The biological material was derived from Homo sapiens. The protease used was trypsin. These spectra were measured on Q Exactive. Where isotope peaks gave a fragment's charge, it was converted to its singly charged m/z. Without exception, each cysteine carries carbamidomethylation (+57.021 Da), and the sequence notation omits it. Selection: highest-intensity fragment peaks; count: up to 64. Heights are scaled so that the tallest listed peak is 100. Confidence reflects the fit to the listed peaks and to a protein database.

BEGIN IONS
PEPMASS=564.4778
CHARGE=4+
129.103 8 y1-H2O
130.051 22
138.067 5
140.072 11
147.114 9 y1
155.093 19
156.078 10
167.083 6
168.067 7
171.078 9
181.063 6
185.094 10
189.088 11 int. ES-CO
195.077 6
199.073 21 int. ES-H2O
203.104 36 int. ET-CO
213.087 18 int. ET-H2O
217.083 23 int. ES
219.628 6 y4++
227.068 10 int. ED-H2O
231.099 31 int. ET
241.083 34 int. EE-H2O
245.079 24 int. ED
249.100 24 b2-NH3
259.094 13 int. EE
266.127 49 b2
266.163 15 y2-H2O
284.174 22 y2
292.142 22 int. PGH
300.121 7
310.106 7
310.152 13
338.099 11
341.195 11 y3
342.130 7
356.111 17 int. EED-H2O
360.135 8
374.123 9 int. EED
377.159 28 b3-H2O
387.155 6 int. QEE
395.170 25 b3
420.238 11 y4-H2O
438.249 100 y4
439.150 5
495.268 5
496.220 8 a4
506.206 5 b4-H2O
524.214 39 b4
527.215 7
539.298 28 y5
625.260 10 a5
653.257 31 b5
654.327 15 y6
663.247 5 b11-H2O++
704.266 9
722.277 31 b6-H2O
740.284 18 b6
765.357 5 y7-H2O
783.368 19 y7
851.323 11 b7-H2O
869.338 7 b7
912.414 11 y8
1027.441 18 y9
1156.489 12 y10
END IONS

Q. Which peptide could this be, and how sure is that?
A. {"HQEEESETEEDEEDTPGHK": 0.99}

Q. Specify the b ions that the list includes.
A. b2, b3, b4, b5, b6 and b7.

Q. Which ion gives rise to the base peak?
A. Ion: y4. m/z: 438.249. Corresponds to the last 4 residues (PGHK), charge 1+.